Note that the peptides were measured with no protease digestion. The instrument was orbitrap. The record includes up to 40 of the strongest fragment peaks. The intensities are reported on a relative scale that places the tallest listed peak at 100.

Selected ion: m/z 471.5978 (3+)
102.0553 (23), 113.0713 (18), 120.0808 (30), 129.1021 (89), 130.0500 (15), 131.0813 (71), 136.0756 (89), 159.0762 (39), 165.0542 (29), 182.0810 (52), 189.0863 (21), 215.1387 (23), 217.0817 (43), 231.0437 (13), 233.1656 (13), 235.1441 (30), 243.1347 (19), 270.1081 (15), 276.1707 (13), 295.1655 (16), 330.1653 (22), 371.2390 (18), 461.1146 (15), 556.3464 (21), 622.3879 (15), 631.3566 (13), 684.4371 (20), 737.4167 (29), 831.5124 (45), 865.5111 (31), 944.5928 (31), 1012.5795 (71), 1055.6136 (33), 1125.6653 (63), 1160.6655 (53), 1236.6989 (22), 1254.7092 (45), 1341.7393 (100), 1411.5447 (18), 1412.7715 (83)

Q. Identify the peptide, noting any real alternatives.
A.
1) ASELFKDKKALY: confident, 99%

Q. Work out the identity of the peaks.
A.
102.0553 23 imm. E
113.0713 18 unassigned
120.0808 30 imm. F
129.1021 89 unassigned
130.0500 15 unassigned
131.0813 71 a2
136.0756 89 imm. Y
159.0762 39 b2
165.0542 29 unassigned
182.0810 52 y1
189.0863 21 internal-SE-CO
215.1387 23 internal-EL-CO
217.0817 43 internal-SE
231.0437 13 unassigned
233.1656 13 unassigned
235.1441 30 unassigned
243.1347 19 internal-EL
270.1081 15 b3-H2O
276.1707 13 internal-FK
295.1655 16 y2
330.1653 22 internal-SEL
371.2390 18 unassigned
461.1146 15 unassigned
556.3464 21 unassigned
622.3879 15 y5
631.3566 13 unassigned
684.4371 20 unassigned
737.4167 29 y6
831.5124 45 unassigned
865.5111 31 y7
944.5928 31 unassigned
1012.5795 71 y8
1055.6136 33 unassigned
1125.6653 63 y9
1160.6655 53 unassigned
1236.6989 22 y10-H2O
1254.7092 45 y10
1341.7393 100 y11
1411.5447 18 unassigned
1412.7715 83 p

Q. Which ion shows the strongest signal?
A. At m/z 1341.7393 the ion is y11, which denotes the last 11 residues (SELFKDKKALY), charge 1+.

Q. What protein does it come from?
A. Unconventional myosin-Ib (MYO1B, O43795), residues 944 to 955.

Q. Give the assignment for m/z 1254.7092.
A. m/z 1254.7092: y10, the last 10 residues (ELFKDKKALY), charge 1+.